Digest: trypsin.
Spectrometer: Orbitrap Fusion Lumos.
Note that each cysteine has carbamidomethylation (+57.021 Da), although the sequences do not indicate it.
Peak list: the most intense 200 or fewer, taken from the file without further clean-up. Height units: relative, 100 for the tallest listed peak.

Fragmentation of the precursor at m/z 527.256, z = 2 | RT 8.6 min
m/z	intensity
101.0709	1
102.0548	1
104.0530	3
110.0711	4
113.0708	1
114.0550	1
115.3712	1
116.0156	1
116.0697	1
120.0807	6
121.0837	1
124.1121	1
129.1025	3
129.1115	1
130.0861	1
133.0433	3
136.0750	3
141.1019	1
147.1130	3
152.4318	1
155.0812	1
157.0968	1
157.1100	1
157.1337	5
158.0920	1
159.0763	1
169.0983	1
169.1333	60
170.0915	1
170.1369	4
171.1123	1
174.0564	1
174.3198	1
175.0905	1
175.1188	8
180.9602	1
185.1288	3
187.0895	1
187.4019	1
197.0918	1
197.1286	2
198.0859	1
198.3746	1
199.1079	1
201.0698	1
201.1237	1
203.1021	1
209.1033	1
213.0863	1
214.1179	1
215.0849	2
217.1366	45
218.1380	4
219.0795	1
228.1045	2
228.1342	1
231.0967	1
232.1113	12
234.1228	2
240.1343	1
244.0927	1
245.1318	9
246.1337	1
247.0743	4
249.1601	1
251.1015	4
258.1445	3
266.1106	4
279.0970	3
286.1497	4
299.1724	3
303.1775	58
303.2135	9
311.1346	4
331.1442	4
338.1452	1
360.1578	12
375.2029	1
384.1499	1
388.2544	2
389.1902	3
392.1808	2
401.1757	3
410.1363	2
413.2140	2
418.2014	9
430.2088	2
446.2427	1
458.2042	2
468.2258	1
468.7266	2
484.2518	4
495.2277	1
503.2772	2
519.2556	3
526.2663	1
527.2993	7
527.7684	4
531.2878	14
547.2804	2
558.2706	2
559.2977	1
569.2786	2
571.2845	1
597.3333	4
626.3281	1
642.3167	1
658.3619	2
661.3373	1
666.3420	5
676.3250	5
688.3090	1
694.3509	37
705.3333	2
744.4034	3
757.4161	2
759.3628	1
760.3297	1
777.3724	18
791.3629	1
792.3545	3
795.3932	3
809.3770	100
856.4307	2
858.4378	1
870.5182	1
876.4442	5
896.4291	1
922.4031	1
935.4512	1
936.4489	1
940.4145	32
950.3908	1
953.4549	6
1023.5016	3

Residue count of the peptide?
Length: 8 residues.

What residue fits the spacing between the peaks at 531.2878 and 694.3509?
The residue matching the gap of 163.0631 is tyrosine (Y), residue mass 163.0633.

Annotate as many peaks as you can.
y1 +R 175.1188
y2 +Q 303.1775
y3 +D 418.2014
y4 +I 531.2878
y5 +Y 694.3509
y6 +D 809.3770
y7 +M 940.4145
b2 +LM 245.1318
b3 +D 360.1578
y1-H2O 157.1100
y1-NH3 158.0920
y2-NH3 286.1497
y3-NH3 401.1757
y6-H2O 791.3629
y6-NH3 792.3545
y7-H2O 922.4031
a2 217.1366
internal MD-CO 219.0795
internal DQ 244.0927
internal MD 247.0743
internal DY-CO 251.1015
internal DY 279.0970
internal DYI 392.1808
internal MDY 410.1363
immonium Q 101.0709
immonium M 104.0530
immonium Y 136.0750
a2 isotope 218.1380
b2 isotope 246.1337

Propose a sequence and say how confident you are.
LMDYIDQR (99%)

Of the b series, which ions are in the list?
b2 and b3.

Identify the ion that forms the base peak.
m/z 809.3770 = y6; the last 6 residues (DYIDQR), charge 1+.

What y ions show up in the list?
y1, y2, y3, y4, y5, y6 and y7.